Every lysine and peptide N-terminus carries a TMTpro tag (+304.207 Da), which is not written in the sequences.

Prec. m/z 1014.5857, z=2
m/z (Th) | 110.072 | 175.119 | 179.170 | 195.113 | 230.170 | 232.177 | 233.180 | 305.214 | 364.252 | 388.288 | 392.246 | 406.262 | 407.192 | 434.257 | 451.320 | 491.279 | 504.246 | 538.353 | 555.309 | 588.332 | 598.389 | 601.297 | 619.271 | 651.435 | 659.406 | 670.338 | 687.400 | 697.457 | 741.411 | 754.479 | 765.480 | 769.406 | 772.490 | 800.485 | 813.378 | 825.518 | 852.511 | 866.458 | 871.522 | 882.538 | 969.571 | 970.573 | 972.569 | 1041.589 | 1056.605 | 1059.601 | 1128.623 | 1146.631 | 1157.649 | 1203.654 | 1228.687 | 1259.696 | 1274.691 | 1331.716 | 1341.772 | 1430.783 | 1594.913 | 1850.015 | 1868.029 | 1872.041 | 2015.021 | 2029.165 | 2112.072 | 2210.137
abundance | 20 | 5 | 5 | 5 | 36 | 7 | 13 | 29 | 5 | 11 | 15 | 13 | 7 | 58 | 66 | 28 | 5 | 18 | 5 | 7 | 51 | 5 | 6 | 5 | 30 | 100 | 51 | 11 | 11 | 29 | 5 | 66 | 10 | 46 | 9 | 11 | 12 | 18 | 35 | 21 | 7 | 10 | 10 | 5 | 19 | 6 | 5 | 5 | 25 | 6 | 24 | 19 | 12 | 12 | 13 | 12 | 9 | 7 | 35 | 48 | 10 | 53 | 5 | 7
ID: EGPVLATSSGAGVFK (confidence 99%)
Mods: only the fixed ones
Elemental formula: C79[13C]14H152N18[15N]4O27
Theoretical neutral mass: 2027.1548 Da
Mass error: +1.0 ppm
Explained intensity: 53%
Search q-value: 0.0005
Protein match: Serine/threonine-protein kinase WNK1 (WNK1, Q9H4A3)
Position in protein: 1842-1856
Organism: Homo sapiens
Observed mass: 2027.157 Da
Fragment assignments:
451.320: y1
434.257: b1
598.389: y2
687.400: b4
800.485: b5
871.522: b6
659.406: a4
754.479: y4
305.214: cleaved tag
491.279: b2
1157.649: y9
1228.687: y10
882.538: y6
1056.605: y8
1341.772: y11
406.262: a1
1274.691: b11
1430.783: b13
1331.716: b12
697.457: y3
825.518: y5
972.569: b7
772.490: a5
1594.913: y14
969.571: y7
588.332: b3
1203.654: b10
1059.601: b8
1128.623: b9-18
1041.589: b8-18
1146.631: b9

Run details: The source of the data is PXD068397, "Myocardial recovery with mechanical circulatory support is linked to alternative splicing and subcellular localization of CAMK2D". This one is from Homo sapiens. Protein cleavage by trypsin. The peptides were measured on Q Exactive HF-X. Peaks come from MaxQuant's processed lists, in which most multiply charged fragments are given as 1+.